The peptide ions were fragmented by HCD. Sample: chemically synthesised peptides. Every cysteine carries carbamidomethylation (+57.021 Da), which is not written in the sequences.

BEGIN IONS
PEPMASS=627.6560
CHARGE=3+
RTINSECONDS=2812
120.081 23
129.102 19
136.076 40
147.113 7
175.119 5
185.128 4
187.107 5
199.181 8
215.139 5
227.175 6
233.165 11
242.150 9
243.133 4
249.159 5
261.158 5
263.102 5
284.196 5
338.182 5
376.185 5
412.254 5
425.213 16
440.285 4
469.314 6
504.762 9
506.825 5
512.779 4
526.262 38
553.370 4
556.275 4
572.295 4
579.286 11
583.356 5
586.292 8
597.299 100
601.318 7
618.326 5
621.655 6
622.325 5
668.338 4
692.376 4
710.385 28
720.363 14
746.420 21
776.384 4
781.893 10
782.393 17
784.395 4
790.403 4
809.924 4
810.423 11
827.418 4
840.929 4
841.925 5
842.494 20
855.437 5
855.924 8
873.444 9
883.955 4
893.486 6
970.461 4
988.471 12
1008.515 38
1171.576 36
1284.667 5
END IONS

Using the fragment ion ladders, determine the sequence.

The precursor has m/z 627.6560 and charge 3+, which gives a neutral mass of 1879.946 Da.

y fragments, read from the C-terminus, starting with one water and one proton (19.018):
y1 175.119: +156.101 = R
y2 338.182: +163.063 = Y
y3 425.213: +87.031 = S
y4 526.262: +101.049 = T
y5 597.299: +71.037 = A
y6 710.385: +113.086 = L/I
y7 873.444: +163.059 = Y
y8 988.471: +115.027 = D
Intact peptide (MH+) less the final y ion: 892.48 = an open gap

b ions read from the N-terminal end; the starting point is a proton (1.007):
b 469.314: +468.307 = an open gap
b 583.356: +114.042 = N
b 746.420: +163.064 = Y
b 893.486: +147.066 = F
b 1008.515: +115.029 = D
b 1171.576: +163.061 = Y
b 1284.667: +113.091 = L/I

These steps get as far as {468.307}NYFDYLATSYR, leaving the gaps open. Read L as L or I.

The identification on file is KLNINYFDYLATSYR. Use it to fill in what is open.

Gap 468.307 -> KLNI (468.306)
Total: 1879.947 Da calculated, 1879.946 Da from the precursor.

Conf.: secure, 99%
Ion assignments: imm(F) = 120.08, imm(Y) = 136.08, y1 = 175.12, internal LA = 185.13, internal FD = 263.10, y2 = 338.18, y3 = 425.21, b4 = 469.31, b8++ = 504.76, y4 = 526.26, y5-H2O = 579.29, b5 = 583.36, b9++ = 586.29, y5 = 597.30, parent-H2O+++ = 621.66, y6-H2O = 692.38, y6 = 710.39, b12-NH3++ = 720.36, b6 = 746.42, y7-H2O = 855.44, y7 = 873.44, b7 = 893.49, y8-H2O = 970.46, y8 = 988.47, b8 = 1008.52, b9 = 1171.58, b10 = 1284.67